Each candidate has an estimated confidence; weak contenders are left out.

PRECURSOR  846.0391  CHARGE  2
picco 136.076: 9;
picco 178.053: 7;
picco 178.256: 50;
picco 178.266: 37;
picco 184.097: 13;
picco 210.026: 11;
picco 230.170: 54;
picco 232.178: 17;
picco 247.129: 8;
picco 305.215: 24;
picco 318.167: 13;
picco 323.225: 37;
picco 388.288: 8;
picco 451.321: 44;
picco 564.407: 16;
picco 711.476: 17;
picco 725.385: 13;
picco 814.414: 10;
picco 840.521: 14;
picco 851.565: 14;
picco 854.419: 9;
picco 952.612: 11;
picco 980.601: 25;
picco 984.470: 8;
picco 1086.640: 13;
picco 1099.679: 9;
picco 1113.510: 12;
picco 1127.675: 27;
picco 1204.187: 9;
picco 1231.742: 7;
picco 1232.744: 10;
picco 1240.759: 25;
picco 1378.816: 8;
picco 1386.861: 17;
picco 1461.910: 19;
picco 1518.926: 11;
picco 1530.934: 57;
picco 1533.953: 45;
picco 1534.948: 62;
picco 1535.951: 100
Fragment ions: y1+ = 451.321, b5+ = 1127.675, b4+ = 980.601, b6+ = 1240.759, tag ion = 305.215, y3+ = 711.476, y2+ = 564.407, y4+ = 840.521, b3+ = 851.565, a4+ = 952.612, a5+ = 1099.679
Likeliest peptide: [TMTpro]-GGK[TMTpro]EFLK[TMTpro]
Est. probability: 0.90
Chemical formula: C60[13C]21H134N12[15N]6O19
Calculated monoisotopic mass: 1690.0599 Da
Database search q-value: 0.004
Protein: Carnitine O-palmitoyltransferase 2, mitochondrial (Cpt2, P52825)
Organism: Mus musculus

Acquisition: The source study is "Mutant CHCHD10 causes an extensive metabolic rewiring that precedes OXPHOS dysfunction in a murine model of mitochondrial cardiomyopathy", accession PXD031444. Organism(s): Mus musculus. Recorded for this sample: material: heart. The proteins underwent trypsin digestion. Spectra were recorded on Orbitrap Fusion Lumos using HCD fragmentation.